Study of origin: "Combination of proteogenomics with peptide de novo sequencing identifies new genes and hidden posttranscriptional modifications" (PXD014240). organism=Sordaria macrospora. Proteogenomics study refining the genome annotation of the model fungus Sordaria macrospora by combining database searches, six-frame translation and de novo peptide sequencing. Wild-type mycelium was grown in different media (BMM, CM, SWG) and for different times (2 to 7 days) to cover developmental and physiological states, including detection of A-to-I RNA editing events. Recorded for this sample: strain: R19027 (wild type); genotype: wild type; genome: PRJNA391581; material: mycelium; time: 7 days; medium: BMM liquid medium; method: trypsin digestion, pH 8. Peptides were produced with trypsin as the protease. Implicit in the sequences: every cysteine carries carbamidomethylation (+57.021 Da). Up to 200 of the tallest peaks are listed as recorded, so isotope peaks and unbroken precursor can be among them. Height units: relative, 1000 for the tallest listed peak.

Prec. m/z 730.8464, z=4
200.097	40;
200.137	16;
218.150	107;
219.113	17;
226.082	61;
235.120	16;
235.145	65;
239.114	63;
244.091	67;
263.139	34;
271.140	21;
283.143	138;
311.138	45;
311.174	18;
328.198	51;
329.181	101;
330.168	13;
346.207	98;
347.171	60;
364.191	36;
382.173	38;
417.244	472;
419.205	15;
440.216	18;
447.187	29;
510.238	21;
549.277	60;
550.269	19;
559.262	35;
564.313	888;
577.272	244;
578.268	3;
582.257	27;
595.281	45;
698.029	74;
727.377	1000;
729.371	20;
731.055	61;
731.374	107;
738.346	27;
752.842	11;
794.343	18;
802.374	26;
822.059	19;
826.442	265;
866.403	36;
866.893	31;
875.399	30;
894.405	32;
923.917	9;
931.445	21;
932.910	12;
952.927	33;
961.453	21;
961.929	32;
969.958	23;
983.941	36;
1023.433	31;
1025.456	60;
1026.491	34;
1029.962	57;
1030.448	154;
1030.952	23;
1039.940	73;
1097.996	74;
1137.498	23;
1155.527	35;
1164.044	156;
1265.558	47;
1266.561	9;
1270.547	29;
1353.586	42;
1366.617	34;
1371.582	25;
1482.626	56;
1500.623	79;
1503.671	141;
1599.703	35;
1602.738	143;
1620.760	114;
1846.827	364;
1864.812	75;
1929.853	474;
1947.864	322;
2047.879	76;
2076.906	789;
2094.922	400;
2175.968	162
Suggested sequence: ENLTHPGYELETHVEDTEVYFAQAK (0.90)
Modifications: none | Elemental formula: C130H190N32O45 | Theoretical neutral mass: 2919.3563 Da | Bonds covered: 11 of 24 | Source protein: Maf-like protein (SMACR_02861, A0A8S8ZX43) | Position in protein: 181-205 | Order taken from the database: E1-N2, L3-H5, P6-V14, T17-E18, A24-K25
Fragment annotation:
218.150  y(2)
346.207  y(3)
417.244  y(4)
564.313  y(5)
727.377  y(6)
364.191  y(6)^2
826.442  y(7)
244.091  b(2)
595.281  b(5)
1620.760  b(14)
875.399  b(15)^2
1864.812  b(16)
932.910  b(16)^2
2094.922  b(18)
200.137  y(2)-18
328.198  y(3)-18
931.445  y(16)-18^2
226.082  b(2)-18
440.216  b(4)-18
577.272  b(5)-18
894.405  b(8)-18
1366.617  b(12)-18
1503.671  b(13)-18
752.842  b(13)-17^2
1602.738  b(14)-18
802.374  b(14)-17^2
866.403  b(15)-18^2
866.893  b(15)-17^2
1846.827  b(16)-18
923.917  b(16)-18^2
1947.864  b(17)-18
2076.906  b(18)-18
2175.968  b(19)-18
329.181  a(3)
219.113  int FA
235.145  int VY-28
239.114  int TH
263.139  int VY
271.140  int AQA
283.143  int YF-28
311.138  int YF
347.171  int FAQ
382.173  int YFA
447.187  int PGYE